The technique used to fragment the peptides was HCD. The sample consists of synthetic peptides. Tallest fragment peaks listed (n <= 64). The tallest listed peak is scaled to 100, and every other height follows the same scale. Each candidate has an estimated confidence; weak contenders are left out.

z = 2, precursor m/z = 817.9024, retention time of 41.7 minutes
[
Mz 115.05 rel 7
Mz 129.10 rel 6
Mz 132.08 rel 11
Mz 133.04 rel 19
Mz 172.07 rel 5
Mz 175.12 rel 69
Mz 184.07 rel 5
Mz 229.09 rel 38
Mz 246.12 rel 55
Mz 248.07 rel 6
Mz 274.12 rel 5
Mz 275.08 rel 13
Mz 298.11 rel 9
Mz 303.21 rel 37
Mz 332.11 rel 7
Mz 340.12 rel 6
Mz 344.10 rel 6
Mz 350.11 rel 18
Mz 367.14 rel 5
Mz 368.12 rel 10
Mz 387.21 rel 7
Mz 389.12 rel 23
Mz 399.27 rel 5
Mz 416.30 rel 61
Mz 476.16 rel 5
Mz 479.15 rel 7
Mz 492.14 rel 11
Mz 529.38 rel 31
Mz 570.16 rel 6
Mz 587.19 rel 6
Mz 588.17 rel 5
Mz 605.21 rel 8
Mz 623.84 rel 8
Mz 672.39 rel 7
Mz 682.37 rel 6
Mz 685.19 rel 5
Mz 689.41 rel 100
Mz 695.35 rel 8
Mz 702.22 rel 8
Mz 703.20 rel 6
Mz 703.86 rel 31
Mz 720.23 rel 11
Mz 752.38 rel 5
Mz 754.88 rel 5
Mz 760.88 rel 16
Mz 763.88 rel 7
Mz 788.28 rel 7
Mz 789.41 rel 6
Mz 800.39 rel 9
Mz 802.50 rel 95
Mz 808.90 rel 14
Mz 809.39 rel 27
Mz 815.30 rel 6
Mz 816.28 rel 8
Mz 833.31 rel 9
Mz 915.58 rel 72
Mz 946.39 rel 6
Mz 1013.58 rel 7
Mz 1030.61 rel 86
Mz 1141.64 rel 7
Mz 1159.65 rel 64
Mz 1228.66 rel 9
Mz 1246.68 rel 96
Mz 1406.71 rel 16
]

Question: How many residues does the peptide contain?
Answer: Peptide length = 14 residues.

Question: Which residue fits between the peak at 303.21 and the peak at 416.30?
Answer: Here the gap is 113.09, a match for leucine or isoleucine (L/I) with its residue mass of 113.08.

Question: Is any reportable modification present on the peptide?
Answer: Yes. Modification entry: carbamidomethylation on C4 and carbamidomethylation on C10.

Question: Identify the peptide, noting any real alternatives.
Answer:
1. GGNC[+57.0215]SEDLLC[+57.0215]ILKR (confidence 99%)

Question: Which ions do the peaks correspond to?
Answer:
m/z 175.12: y1
m/z 303.21: y2
m/z 416.30: y3
m/z 529.38: y4
m/z 689.41: y5
m/z 802.50: y6
m/z 915.58: y7
m/z 1030.61: y8
m/z 1159.65: y9
m/z 1246.68: y10
m/z 623.84: y10^2+
m/z 1406.71: y11
m/z 703.86: y11^2+
m/z 760.88: y12^2+
m/z 115.05: b2
m/z 229.09: b3
m/z 389.12: b4
m/z 476.16: b5
m/z 720.23: b7
m/z 833.31: b8
m/z 946.39: b9
m/z 399.27: y3-NH3
m/z 1013.58: y8-NH3
m/z 1141.64: y9-H2O
m/z 1228.66: y10-H2O
m/z 695.35: y11-NH3^2+
m/z 587.19: b6-H2O
m/z 588.17: b6-NH3
m/z 702.22: b7-H2O
m/z 703.20: b7-NH3
m/z 815.30: b8-H2O
m/z 816.28: b8-NH3
m/z 808.90: precursor-H2O^2+
m/z 809.39: precursor-NH3^2+
m/z 172.07: internal-GN
m/z 248.07: internal-C[+57.0215]S
m/z 274.12: internal-LC[+57.0215]
m/z 275.08: internal-NC[+57.0215]
m/z 332.11: internal-GNC[+57.0215]
m/z 387.21: internal-LLC[+57.0215]
m/z 492.14: internal-C[+57.0215]SED
m/z 133.04: immonium C(cam)

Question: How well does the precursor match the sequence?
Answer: The error is -0.8 ppm, given a calculated m/z of 817.9031.